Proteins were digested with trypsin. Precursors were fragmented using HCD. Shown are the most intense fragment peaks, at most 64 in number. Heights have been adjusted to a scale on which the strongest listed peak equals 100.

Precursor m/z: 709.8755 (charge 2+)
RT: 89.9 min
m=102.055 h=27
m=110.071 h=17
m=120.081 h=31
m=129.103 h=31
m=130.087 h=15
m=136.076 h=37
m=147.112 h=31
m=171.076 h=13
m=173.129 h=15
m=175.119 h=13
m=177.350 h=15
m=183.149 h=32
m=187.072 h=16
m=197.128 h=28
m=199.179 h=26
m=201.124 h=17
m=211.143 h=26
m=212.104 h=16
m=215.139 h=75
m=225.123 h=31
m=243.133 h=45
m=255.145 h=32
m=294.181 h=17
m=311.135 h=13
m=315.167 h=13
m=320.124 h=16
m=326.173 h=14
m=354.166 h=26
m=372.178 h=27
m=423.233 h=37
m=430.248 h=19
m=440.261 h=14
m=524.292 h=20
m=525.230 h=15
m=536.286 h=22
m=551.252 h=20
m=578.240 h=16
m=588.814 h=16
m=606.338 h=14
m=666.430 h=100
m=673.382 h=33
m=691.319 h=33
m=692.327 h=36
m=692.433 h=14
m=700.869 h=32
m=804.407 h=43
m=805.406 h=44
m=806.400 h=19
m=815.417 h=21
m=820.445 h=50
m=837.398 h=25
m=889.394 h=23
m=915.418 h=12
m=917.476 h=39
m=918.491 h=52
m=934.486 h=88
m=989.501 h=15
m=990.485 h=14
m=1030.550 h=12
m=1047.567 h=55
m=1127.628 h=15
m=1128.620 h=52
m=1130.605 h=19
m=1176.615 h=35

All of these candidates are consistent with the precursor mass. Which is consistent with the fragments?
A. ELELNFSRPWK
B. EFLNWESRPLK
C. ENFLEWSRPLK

Option: A; peptide: ELELNFSRPWK.

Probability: 99%
Ions assigned: 102.06 a1, 120.08 imm. F, 129.10 y1-H2O, 130.09 y1-NH3, 147.11 y1, 215.14 a2, 225.12 b2-H2O, 243.13 b2, 354.17 b3-H2O, 372.18 b3, 430.25 y3, 524.29 y8++, 588.81 y9++, 673.38 y5, 700.87 parent-H2O++, 820.45 y6, 917.48 y7-NH3, 934.49 y7, 989.50 b8, 1030.55 y8-NH3, 1047.57 y8, 1176.62 y9